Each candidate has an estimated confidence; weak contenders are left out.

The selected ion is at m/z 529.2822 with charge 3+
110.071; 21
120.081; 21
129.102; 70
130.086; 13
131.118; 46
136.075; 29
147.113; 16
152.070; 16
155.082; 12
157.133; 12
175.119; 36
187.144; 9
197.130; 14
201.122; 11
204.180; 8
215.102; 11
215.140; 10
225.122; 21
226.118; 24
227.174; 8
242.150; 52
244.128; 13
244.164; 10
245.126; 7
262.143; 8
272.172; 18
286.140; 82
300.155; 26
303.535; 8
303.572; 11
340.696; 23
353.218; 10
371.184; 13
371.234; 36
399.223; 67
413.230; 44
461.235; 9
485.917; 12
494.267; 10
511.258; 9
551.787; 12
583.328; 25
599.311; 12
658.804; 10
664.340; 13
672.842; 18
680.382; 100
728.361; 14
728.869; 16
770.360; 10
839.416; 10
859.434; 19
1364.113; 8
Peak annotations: -
Best candidate: no reliable match

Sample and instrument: Organism(s): Bos taurus. The sample: strain: German Holstein; material: kidney cortex and medulla; medium: total mixed ration, 15% crude protein. The digestion used trypsin. Spectra from Q Exactive HF.